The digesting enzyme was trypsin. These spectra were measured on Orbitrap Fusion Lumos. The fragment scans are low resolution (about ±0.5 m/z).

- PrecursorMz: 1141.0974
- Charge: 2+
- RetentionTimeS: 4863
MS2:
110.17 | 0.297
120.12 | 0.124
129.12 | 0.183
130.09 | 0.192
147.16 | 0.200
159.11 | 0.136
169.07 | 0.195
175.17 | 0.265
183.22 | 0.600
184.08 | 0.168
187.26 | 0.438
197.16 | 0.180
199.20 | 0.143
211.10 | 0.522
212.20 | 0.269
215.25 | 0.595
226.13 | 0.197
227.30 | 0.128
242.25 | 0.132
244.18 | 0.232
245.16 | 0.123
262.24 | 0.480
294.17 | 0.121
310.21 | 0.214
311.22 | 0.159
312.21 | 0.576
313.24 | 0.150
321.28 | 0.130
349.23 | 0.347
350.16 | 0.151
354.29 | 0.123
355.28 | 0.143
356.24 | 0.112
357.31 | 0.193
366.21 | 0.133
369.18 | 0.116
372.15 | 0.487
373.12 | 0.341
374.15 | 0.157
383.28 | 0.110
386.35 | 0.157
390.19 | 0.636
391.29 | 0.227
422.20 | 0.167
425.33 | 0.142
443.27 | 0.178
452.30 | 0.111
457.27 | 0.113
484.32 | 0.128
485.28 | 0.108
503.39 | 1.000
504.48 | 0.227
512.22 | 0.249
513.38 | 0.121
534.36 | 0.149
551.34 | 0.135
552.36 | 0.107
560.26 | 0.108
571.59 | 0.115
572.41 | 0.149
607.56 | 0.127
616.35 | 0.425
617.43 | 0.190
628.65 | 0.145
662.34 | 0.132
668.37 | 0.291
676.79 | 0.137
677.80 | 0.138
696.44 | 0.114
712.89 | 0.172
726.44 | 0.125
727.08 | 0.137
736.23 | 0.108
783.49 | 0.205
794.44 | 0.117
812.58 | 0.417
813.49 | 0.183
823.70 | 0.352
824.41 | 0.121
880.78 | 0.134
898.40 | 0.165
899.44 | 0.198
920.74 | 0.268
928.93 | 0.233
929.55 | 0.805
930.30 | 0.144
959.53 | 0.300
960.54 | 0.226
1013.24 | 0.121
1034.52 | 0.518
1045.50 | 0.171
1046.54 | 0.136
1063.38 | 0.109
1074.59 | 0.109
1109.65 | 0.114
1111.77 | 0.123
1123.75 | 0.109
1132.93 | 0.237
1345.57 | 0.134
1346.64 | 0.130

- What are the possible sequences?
  1. TLPIPNHYGVDDFPVIIQDK - 99%

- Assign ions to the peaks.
  503.39 (y4) | 390.19 (y3) | 215.25 (b2) | 312.21 (b3) | 1034.52 (y18^2) | 262.24 (y2) | 187.26 (a2) | 616.35 (y5) | 812.58 (y7) | 823.70 (y14^2) | 959.53 (y8) | 110.17 (immonium H) | 244.18 (y2-H2O) | 391.29 (y3 iso1) | 960.54 (y8 iso1) | 147.16 (y1) | 130.09 (y1-NH3) | 617.43 (y5 iso1) | 813.49 (y7 iso1) | 129.12 (y1-H2O) | 197.16 (b2-H2O) | 425.33 (b4) | 1345.57 (y12) | 1346.64 (y12 iso1) | 120.12 (immonium F) | 294.17 (b3-H2O) | 1074.59 (y9)

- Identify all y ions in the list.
  y1, y2, y3, y4, y5, y7, y8, y9, y12, y14 and y18.

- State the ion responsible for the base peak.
  m/z 503.39 corresponds to y4, i.e. the last 4 residues (IQDK), charge 1+.

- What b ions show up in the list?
  b2, b3 and b4.